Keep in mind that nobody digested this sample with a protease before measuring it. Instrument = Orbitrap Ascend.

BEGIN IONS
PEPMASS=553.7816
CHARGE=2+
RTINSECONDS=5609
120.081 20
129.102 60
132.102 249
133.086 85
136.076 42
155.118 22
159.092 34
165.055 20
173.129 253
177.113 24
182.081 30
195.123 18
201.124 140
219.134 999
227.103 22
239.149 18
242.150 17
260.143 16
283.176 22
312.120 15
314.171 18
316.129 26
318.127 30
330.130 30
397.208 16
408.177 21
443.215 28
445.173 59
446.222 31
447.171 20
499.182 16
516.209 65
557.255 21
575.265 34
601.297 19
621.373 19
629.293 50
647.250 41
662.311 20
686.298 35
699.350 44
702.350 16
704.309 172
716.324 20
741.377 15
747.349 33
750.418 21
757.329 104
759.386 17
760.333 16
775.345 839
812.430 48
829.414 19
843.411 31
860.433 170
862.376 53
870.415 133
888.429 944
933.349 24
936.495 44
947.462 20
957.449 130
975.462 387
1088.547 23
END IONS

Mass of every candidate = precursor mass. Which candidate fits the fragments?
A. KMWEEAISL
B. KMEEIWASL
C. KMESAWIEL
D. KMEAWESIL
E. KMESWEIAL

A

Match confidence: almost certain, 99%
Explained peaks: 132.102 is y1, 219.134 is y2, 260.143 is b2, 446.222 is b3, 575.265 is b4, 704.309 is b5, 775.345 is b6, 888.429 is b7, 975.462 is b8, 201.124 is y2-18, 829.414 is y7-18, 557.255 is b4-18, 686.298 is b5-18, 757.329 is b6-18, 870.415 is b7-18, 957.449 is b8-18, 747.349 is a6, 860.433 is a7, 947.462 is a8, 312.120 is internal EEA-18, 314.171 is internal EAI, 316.129 is internal WE, 318.127 is internal MW, 330.130 is internal EEA, 443.215 is internal EEAI, 445.173 is internal WEE, 447.171 is internal MWE, 516.209 is internal WEEA, 159.092 is imm. W